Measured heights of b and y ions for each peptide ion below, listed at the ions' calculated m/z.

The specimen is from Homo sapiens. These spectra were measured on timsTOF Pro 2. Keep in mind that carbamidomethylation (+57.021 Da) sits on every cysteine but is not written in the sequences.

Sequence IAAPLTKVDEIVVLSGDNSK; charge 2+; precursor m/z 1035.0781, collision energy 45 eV
463.21 52 y4
567.35 38 b6
607.27 73 y6
720.35 46 y7
794.51 19 b8
819.42 46 y8
909.54 50 b9
918.49 62 y9
1031.57 40 y10
1151.67 100 b11
1275.64 60 y12
1349.80 44 b13
1502.81 21 y14

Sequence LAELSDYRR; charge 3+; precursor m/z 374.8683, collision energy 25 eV
247.65 47 y3²⁺
305.16 24 y4²⁺
331.22 25 y2
348.67 25 y5²⁺
405.22 57 y6²⁺
469.74 100 y7²⁺
494.28 7 y3
505.26 62 y8²⁺
609.31 7 y4
696.34 7 y5
792.38 21 b7
809.43 29 y6

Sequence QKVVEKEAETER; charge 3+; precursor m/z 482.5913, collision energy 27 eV
356.23 51 b3
405.21 42 y3
421.24 42 b7²⁺
431.72 68 y7²⁺
496.24 99 y8²⁺
534.25 100 y4
545.77 58 y9²⁺
595.31 62 y10²⁺
605.29 42 y5
734.33 30 y6
862.43 49 y7
1090.54 48 y9

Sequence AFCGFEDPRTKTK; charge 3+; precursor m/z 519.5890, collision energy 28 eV
219.11 40 b2
248.16 35 y2
365.73 95 y6²⁺
436.16 19 b4
477.30 51 y4
561.30 61 y9²⁺
589.81 100 y10²⁺
669.83 85 y11²⁺
730.46 60 y6
827.30 22 b7
1121.59 9 y9

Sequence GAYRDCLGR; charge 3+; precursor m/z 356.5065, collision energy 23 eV
232.14 24 y2
388.70 66 y6²⁺
448.23 15 b4
470.23 100 y7²⁺
505.26 28 y4
505.75 60 y8²⁺
620.28 53 y5

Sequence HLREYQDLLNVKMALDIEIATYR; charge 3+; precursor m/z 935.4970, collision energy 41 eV
350.18 42 b5²⁺
439.23 48 y3
471.73 60 b7²⁺
510.27 59 y4
528.27 59 b8²⁺
584.81 81 b9²⁺
623.35 11 y5
641.83 24 b10²⁺
691.36 54 b11²⁺
699.36 41 b5
712.38 38 y12²⁺
752.39 57 y6
755.41 81 b12²⁺
820.93 23 b13²⁺
856.45 44 b14²⁺
865.48 28 y7
912.99 32 b15²⁺
942.44 11 b7
970.51 69 b16²⁺
980.50 100 y8
1027.05 42 b17²⁺
1091.57 43 b18²⁺
1093.59 61 y9
1164.63 33 y10
1168.61 11 b9
1282.65 23 b10
1295.67 40 y11
1381.72 87 b11
1423.76 12 y12
1636.87 28 y14

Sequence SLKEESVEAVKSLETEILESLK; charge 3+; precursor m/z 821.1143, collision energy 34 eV
260.20 34 y2
347.23 13 y3
458.26 31 b4
476.27 12 y4
487.25 25 b9²⁺
587.30 25 b5
589.36 26 y5
631.35 100 y11²⁺
644.34 81 b12²⁺
695.40 22 y12²⁺
700.89 12 b13²⁺
702.44 26 y6
773.40 73 b7
831.48 52 y7
844.97 36 y15²⁺
902.45 63 b8
932.53 42 y8
938.02 12 y17²⁺
1002.54 34 y18²⁺
1058.06 61 b19²⁺
1061.57 13 y9
1067.06 73 y19²⁺
1072.55 36 b10
1101.57 46 b20²⁺
1131.11 43 y20²⁺
1174.66 11 y10
1200.65 11 b11
1261.69 27 y11

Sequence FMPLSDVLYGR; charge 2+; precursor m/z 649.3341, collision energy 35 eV
279.12 18 b2
395.20 66 y3
489.25 43 b4
508.29 35 y4
607.36 77 y5
722.38 57 y6
809.42 100 y7
922.50 37 y8
1019.55 84 y9
1150.59 30 y10

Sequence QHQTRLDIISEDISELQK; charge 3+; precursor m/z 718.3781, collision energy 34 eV
388.26 62 y3
440.23 29 b7²⁺
596.83 55 b10²⁺
604.33 36 y5
717.41 41 y6
775.40 100 b13²⁺
832.44 14 y7
879.44 17 b7
880.48 51 y15²⁺
944.50 80 y16²⁺
961.48 99 y8
992.53 45 b8
1048.52 84 y9
1161.60 65 y10

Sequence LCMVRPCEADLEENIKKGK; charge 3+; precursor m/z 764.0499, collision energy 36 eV
274.12 38 b2
332.23 52 y3
405.16 32 b3
408.75 63 y7²⁺
460.32 15 y4
473.27 100 y8²⁺
559.25 60 b9²⁺
573.41 20 y5
587.33 78 y10²⁺
616.76 69 b10²⁺
622.85 88 y11²⁺
660.33 60 b5
687.37 71 y12²⁺
687.45 69 y6
802.35 38 b13²⁺
816.49 63 y7
893.96 42 y15²⁺
917.42 15 b7
943.49 32 y16²⁺
945.54 63 y8
1009.01 34 y17²⁺
1044.01 15 b17²⁺
1046.46 32 b8
1058.62 17 y9
1089.03 75 y18²⁺
1173.65 35 y10
1232.52 15 b10
1345.61 17 b11
1474.65 78 b12

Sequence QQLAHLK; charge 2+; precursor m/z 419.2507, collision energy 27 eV
257.12 49 b2
260.20 32 y2
370.21 36 b3
397.26 54 y3
468.29 100 y4
578.30 8 b5
581.38 27 y5
709.44 40 y6